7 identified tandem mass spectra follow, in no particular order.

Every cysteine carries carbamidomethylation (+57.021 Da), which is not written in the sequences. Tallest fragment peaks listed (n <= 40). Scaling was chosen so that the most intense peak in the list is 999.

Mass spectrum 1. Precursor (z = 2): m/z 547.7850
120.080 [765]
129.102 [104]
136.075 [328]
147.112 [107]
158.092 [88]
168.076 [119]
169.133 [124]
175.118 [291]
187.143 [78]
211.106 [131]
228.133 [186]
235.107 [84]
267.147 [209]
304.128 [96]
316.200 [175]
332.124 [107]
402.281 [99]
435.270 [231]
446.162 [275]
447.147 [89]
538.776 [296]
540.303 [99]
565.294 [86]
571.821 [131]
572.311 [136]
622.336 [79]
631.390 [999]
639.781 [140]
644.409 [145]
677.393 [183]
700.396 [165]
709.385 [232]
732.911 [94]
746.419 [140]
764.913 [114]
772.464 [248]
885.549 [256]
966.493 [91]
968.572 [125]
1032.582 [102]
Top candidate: QGYDPVFLR
Confidence: confident
Close rivals: nothing close
Molecular formula: C51H75N13O14
Monoisotopic mass: 1093.5556 Da
Share of listed intensity explained: 53%
Backbone bonds with an ion: 5 of 8
Protein match: Uncharacterized protein ZK632.5 (ZK632.5, P34651)
Taxon: Caenorhabditis elegans
Peak annotations:
120.080 → imm. F
136.075 → imm. Y
158.092 → a2
168.076 → b2-H2O
175.118 → y1
316.200 → y5^2+
332.124 → b3-NH3
435.270 → y3
446.162 → b4-H2O
447.147 → b4-NH3
538.776 → prec-H2O^2+
631.390 → y5
746.419 → y6
966.493 → y8

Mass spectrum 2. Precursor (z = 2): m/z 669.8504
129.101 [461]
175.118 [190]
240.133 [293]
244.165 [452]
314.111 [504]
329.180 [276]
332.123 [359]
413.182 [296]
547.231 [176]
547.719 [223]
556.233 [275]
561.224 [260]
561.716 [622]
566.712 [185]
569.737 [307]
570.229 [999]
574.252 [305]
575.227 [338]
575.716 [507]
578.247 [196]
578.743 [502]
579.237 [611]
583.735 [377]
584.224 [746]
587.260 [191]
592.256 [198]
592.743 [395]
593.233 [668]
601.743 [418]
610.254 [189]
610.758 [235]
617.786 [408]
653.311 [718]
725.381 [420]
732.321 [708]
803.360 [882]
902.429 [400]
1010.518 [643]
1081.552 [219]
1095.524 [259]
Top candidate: KEAPSTPAPSEPK
Confidence: probable
Close rivals: nothing close
Molecular formula: C58H95N15O21
Monoisotopic mass: 1337.6827 Da
Share of listed intensity explained: 18%
Backbone bonds with an ion: 4 of 12
Protein match: Methionine--tRNA ligase, cytoplasmic (mars-1, Q20970)
Taxon: Caenorhabditis elegans
Peak annotations:
129.101 → y1-H2O
240.133 → b2-H2O
244.165 → y2
329.180 → b3
725.381 → y7
1010.518 → y10
1081.552 → y11
1095.524 → b11

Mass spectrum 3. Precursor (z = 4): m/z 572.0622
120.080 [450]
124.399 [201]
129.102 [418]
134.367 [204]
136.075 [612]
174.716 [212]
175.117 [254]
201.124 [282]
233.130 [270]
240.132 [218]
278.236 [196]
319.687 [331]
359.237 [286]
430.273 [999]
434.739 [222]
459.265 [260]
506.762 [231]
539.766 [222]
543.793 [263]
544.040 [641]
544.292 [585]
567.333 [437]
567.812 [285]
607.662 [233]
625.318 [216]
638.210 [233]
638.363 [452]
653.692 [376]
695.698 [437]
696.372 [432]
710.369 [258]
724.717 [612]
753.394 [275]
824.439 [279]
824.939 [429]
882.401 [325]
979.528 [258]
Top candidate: LSGAHVRPVLMNSGLDAHALAR
Confidence: probable
Close rivals: nothing close
Molecular formula: C98H165N33O28S
Monoisotopic mass: 2284.2223 Da
Share of listed intensity explained: 47%
Backbone bonds with an ion: 10 of 21
Protein match: EHS-1 (ehs-1, Q9BIF4)
Taxon: Caenorhabditis elegans
Peak annotations:
175.117 → y1
201.124 → b2
240.132 → b3-H2O
319.687 → y6^2+
359.237 → y3
430.273 → y4
459.265 → b9^2+
567.333 → y5
567.812 → prec-NH3^4+
638.363 → y6
695.698 → y20^3+
710.369 → b14^2+
724.717 → y21^3+
753.394 → y7
824.439 → b16^2+
824.939 → b16^2+ isotope

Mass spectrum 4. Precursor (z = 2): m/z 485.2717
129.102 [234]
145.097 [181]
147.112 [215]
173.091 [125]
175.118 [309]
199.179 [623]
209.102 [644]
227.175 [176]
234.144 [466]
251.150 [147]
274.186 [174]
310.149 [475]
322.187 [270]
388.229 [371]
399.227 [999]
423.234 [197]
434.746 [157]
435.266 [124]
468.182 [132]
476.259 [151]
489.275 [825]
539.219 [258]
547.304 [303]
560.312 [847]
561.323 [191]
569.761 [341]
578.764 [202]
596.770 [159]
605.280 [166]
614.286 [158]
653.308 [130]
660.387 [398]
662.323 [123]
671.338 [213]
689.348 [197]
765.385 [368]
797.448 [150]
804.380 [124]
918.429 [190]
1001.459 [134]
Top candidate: TAHLALESK
Confidence: confident
Close rivals: nothing close
Molecular formula: C42H72N12O14
Monoisotopic mass: 968.5291 Da
Share of listed intensity explained: 38%
Backbone bonds with an ion: 6 of 8
Protein match: Ectopic P granules protein 2 (epg-2, Q95XR4)
Taxon: Caenorhabditis elegans
Peak annotations:
129.102 → y1-H2O
145.097 → a2
147.112 → y1
173.091 → b2
234.144 → y2
310.149 → b3
322.187 → y6-NH3^2+
399.227 → y7^2+
423.234 → b4
434.746 → y8^2+
435.266 → HLAL internal
476.259 → prec-H2O^2+
547.304 → y5
660.387 → y6
797.448 → y7

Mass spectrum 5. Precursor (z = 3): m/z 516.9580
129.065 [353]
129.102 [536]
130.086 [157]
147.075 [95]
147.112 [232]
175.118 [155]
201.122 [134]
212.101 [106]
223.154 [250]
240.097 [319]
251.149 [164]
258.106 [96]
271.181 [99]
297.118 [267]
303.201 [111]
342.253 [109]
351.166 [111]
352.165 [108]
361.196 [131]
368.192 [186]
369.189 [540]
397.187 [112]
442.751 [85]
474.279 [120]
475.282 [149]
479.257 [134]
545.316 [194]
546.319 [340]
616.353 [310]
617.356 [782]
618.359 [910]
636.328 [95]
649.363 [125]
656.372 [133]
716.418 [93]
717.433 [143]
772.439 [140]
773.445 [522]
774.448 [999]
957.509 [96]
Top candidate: HIEVIGLMHTSALK
Confidence: probable
Close rivals: nothing close
Molecular formula: C69H117N19O19S
Monoisotopic mass: 1547.8494 Da
Share of listed intensity explained: 21%
Backbone bonds with an ion: 6 of 13
Protein match: Kinesin-like protein (bmk-1, G5ECF4)
Taxon: Caenorhabditis elegans
Peak annotations:
129.102 → y1-H2O
130.086 → y1-NH3
147.112 → y1
201.122 → y4-NH3^2+
223.154 → a2
251.149 → b2
479.257 → b4
636.328 → b12-H2O^2+
649.363 → b6
656.372 → y6
957.509 → y9

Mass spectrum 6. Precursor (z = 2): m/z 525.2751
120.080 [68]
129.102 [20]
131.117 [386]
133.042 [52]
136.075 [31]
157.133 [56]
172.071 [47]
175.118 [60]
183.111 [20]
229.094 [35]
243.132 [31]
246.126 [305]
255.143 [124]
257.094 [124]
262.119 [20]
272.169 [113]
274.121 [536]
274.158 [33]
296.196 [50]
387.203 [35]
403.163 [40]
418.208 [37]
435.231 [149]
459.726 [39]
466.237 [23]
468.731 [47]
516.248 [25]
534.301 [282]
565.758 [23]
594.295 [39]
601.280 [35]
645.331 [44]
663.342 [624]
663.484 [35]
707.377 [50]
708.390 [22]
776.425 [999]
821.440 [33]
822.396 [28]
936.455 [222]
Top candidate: LCIEVYPR
Confidence: confident
Close rivals: nothing close
Molecular formula: C47H76N12O13S
Monoisotopic mass: 1048.5376 Da
Share of listed intensity explained: 77%
Backbone bonds with an ion: 7 of 7
Protein match: Ubiquitin carboxyl-terminal hydrolase (usp-4, V6CJY2)
Taxon: Caenorhabditis elegans
Peak annotations:
133.042 → imm. C(cam)
136.075 → imm. Y
175.118 → y1
243.132 → IE internal
246.126 → a2
255.143 → y2-NH3
272.169 → y2
274.121 → b2
387.203 → b3
403.163 → CIE internal
418.208 → y3-NH3
435.231 → y3
459.726 → y7-H2O^2+
468.731 → y7^2+
516.248 → b4
534.301 → y4
645.331 → y5-H2O
663.342 → y5
776.425 → y6
936.455 → y7

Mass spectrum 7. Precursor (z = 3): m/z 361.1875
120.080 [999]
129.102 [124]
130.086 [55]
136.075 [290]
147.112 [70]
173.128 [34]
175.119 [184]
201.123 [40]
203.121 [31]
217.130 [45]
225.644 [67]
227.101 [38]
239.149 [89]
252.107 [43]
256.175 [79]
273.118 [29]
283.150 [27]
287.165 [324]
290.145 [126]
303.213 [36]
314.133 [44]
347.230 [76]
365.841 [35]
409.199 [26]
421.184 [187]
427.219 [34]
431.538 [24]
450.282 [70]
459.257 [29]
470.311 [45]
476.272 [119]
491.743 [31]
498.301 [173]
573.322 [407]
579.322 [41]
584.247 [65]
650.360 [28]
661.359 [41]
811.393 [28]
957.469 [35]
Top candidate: VRIEYMDR
Confidence: confident
Close rivals: nothing close
Molecular formula: C46H76N14O14S
Monoisotopic mass: 1080.5386 Da
Share of listed intensity explained: 54%
Backbone bonds with an ion: 6 of 7
Protein match: Ubiquitin thioesterase otubain-like (otub-1, Q9XVR6)
Taxon: Caenorhabditis elegans
Peak annotations:
120.080 → b2-NH3^2+
136.075 → imm. Y
175.119 → y1
239.149 → b2-NH3
256.175 → b2
273.118 → y2-NH3
290.145 → y2
421.184 → y3
491.743 → y7^2+
498.301 → b4
584.247 → y4
661.359 → b5

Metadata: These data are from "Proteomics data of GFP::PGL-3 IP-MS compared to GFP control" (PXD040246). This one is from Caenorhabditis elegans. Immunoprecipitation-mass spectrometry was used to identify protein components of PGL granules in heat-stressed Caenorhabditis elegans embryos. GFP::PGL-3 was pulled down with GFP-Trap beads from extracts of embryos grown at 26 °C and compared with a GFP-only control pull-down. Proteolysis was carried out with trypsin. Recorded with HCD fragmentation (instrument: Orbitrap Exploris 480).